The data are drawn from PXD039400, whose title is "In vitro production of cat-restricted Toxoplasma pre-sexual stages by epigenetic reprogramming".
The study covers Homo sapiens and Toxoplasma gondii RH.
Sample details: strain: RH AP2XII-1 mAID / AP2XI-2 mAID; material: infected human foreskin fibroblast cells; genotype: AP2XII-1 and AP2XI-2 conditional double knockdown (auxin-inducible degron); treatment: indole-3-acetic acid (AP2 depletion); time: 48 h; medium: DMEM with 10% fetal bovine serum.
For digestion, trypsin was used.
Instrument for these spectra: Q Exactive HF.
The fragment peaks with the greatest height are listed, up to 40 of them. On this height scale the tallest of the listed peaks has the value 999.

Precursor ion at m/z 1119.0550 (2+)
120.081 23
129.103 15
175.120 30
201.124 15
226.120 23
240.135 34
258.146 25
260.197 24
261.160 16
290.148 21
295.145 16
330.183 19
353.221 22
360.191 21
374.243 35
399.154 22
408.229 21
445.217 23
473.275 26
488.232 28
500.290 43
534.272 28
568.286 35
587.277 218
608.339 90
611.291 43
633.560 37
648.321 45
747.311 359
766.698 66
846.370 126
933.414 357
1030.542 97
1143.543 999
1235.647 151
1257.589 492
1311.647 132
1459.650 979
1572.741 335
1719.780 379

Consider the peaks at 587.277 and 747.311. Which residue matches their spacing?
A residue mass of 160.031, that of cysteine (C) with carbamidomethylation, matches the observed gap of 160.034.

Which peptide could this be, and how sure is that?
{"LGSLFFLSDNPLSVC(+57.02)PAEDR": "high, 99%"}

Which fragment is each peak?
175.120,y1+
290.148,y2+
587.277,y5+
747.311,y6+
846.370,y7+
933.414,y8+
1143.543,y10+
1257.589,y11+
1459.650,y13+
1572.741,y14+
1719.780,y15+
258.146,b3+
240.135,b3-H2O+
353.221,b4-H2O+
500.290,b5-H2O+
201.124,SL internal
261.160,LF internal
295.145,FF internal
408.229,LFF internal
120.081,immonium F